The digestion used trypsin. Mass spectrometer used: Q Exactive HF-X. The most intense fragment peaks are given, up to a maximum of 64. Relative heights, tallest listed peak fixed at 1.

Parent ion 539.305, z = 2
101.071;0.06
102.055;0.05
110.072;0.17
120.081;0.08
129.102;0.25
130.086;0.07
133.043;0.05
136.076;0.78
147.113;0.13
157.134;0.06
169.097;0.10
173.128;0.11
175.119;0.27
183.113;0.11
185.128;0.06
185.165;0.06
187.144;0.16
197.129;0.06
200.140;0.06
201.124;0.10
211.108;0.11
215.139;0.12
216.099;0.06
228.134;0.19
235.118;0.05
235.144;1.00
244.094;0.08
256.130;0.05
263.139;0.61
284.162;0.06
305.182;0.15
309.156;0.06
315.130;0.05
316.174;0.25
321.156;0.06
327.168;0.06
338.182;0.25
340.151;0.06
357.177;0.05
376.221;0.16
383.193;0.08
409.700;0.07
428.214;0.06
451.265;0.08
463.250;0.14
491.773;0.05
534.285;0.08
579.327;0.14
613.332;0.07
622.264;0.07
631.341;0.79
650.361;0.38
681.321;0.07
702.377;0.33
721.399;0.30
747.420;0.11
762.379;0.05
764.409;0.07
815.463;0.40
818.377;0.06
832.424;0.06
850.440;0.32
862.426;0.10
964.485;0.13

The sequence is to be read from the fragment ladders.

Precursor m/z = 539.305, charge = 2+, neutral mass = 1076.595 Da.

y series | from C-terminus | start H2O + H+ (19.018):
y1 147.113: +128.095 = K
y3 305.182: +158.069 = a gap, perhaps A + S, or G + T
y5 463.250: +158.068 = a gap, perhaps A + S, or G + T
y6 534.285: +71.035 = A
y7 631.341: +97.056 = P
y9 815.463: +184.122 = a gap, perhaps A + L/I
Taking the last y ion from MH+ leaves 262.14 = a gap, perhaps V + Y

Beginning at a proton (1.007), read the b ions from the N-terminus:
b2 263.139: +262.132 = a gap, perhaps V + Y
b3 376.221: +113.082 = L/I
b ion 702.377: +326.156 = a gap, not read here

From b 376.221, y 631.341 and the neutral mass: 71.05 = A
From b 702.377, y 463.250 and the neutral mass: 87.02 = S
From b 702.377, y 305.182 and the neutral mass: 71.05 = A

That gives [262.132 Da]LAPASA[158.069 Da]K; these steps do not settle the rest. Read L as L or I.

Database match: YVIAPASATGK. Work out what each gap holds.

The gap of 262.132 is YV, calculated 262.132.
The gap of 158.069 is TG, calculated 158.069.
The peptide's calculated mass is 1076.587 Da.

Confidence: probable, 90%
Peak assignments:
| m/z | ion |
|---|---|
| 129.102 | y1-H2O |
| 130.086 | y1-NH3 |
| 136.076 | immonium Y |
| 147.113 | y1 |
| 157.134 | internal IA-CO |
| 169.097 | internal AP |
| 185.128 | internal IA |
| 235.144 | a2 |
| 256.130 | internal PAS |
| 263.139 | b2 |
| 305.182 | y3 |
| 316.174 | y7++ |
| 327.168 | internal APAS |
| 376.221 | b3 |
| 428.214 | internal PASAT |
| 463.250 | y5 |
| 534.285 | y6 |
| 613.332 | y7-H2O |
| 631.341 | y7 |
| 702.377 | b7 |
| 815.463 | y9 |